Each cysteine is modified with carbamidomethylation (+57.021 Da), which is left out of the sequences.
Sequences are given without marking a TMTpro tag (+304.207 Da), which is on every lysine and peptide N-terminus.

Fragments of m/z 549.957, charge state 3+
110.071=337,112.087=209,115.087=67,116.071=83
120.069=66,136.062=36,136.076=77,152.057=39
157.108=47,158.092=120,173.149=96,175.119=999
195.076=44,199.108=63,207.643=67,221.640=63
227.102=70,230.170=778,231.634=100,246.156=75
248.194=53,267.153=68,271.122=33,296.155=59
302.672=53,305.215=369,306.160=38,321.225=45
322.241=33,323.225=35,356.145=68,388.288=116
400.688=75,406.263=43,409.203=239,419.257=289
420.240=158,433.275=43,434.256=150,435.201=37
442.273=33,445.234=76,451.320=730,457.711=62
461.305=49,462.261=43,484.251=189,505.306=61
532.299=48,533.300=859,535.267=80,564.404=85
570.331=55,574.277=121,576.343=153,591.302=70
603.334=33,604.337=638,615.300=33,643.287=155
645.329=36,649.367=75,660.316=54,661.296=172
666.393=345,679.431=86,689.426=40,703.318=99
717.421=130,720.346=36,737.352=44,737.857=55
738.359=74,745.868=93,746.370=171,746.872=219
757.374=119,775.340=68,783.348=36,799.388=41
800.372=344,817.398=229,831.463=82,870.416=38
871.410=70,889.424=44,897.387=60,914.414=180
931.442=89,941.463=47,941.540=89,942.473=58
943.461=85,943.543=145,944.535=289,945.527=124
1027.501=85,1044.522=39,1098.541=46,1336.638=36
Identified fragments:
mz,ion
175.12,y1 +R
462.26,y3 +MR
231.63,y3++
591.30,y4 +E
296.16,y4++
720.35,y5 +E
817.40,y6 +P
409.20,y6++
931.44,y7 +N
1044.52,y8 +L
615.30,y10++ +NA
419.26,b1 +N
533.30,b2 +N
604.34,b3 +A
717.42,b4 +L
831.46,b5 +N
157.11,y1-H2O
158.09,y1-NH3
445.23,y3-NH3
574.28,y4-NH3
703.32,y5-NH3
799.39,y6-H2O
800.37,y6-NH3
400.69,y6-NH3++
914.41,y7-NH3
457.71,y7-NH3++
1027.50,y8-NH3
1098.54,y9-NH3
505.31,a2
576.34,a3
689.43,a4
199.11,internal PE-CO
227.10,internal PE
356.15,internal PEE
643.29,internal PEEMR
112.09,immonium R-NH3
305.22,tag ion
Top candidate: NNALNPEEMRR (prob. 0.99)
Modified residues: only the fixed ones; Chemical formula: C61[13C]7H115N21[15N]2O22S; Calculated monoisotopic mass: 1646.8483 Da; Share of listed intensity explained: 49%; Species: Homo sapiens

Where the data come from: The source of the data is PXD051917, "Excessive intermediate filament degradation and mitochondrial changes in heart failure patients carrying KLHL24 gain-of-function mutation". Sample organism: Homo sapiens. The enzyme used for digestion was trypsin. The instrument in this experiment was Orbitrap Exploris 480; ions were fragmented by HCD.